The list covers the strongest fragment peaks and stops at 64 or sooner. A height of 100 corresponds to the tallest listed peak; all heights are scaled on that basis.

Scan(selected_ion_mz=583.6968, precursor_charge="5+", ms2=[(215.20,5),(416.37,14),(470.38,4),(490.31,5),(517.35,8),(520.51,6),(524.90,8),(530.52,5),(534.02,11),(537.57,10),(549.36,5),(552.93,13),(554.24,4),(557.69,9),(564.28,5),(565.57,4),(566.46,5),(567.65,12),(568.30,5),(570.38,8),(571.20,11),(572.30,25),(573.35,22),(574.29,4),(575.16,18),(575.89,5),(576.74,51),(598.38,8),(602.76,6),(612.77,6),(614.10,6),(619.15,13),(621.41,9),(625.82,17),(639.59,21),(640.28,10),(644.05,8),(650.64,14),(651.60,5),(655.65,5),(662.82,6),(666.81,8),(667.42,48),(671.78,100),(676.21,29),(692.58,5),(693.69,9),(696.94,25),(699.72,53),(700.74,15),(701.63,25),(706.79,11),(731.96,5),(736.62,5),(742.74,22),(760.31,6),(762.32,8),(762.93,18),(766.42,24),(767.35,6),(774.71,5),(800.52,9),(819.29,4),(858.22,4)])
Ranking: {"ITQFEAEFLDHVKGHQQEM(ox)LTQIR": "highly likely"}
Chemical formula: C128H200N36O40S; Precursor error: +1.1 ppm; Share of listed intensity explained: 16%; Backbone bonds with an ion: 6 of 23; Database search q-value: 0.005
Peak annotations:
- y17^3+, 699.72
- y12^2+ or y18^3+, 742.74
- y16^3+ or y10^2+, 650.64
- y3, 416.37
- b5, 619.15
- y4, 517.35
- b2, 215.20
- b4, 490.31
- b7, 819.29

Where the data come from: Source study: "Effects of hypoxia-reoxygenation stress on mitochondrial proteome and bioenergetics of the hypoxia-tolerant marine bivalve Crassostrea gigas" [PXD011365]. The material is from Magallana gigas. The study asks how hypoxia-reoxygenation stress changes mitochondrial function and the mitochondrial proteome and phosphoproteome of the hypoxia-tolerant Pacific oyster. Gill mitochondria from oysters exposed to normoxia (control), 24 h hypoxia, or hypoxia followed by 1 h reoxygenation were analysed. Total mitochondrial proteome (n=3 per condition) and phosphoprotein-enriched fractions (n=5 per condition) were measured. Sample details: material: gill mitochondria; extract: phosphoprotein-enriched mitochondrial proteins. Digestion: trypsin. Fragments were measured at unit resolution, so match them within 0.5 m/z.